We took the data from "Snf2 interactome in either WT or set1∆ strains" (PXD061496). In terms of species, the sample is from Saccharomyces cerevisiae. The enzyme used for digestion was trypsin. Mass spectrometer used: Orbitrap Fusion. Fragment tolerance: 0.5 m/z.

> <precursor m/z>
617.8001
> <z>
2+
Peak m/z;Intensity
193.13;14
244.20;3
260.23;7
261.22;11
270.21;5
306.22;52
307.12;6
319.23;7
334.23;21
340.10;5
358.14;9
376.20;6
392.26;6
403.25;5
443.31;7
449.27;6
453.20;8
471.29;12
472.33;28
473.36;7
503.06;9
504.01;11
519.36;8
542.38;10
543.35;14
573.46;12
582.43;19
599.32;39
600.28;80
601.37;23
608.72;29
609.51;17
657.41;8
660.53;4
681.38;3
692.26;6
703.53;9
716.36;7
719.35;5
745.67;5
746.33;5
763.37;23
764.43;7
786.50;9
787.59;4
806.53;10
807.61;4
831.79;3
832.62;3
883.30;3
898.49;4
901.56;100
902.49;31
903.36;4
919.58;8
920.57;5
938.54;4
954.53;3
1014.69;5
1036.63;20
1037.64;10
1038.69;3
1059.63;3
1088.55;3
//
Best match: (cam)-YIDENAPDLK (medium, 80%) or something else (very low, 20%)
Observed mass: 1233.586 Da
Interpreted peaks: 193.13 (a1); 260.23 (y2); 306.22 (a2); 334.23 (b2); 449.27 (b3); 472.33 (y4); 473.36 (y4 isotope); 543.35 (y5); 608.72 (prec-H2O++); 657.41 (y6); 692.26 (b5); 746.33 (b6-NH3); 763.37 (b6); 764.43 (b6 isotope); 786.50 (y7); 787.59 (y7 isotope); 901.56 (y8); 902.49 (y8 isotope); 1014.69 (y9); 1088.55 (b9)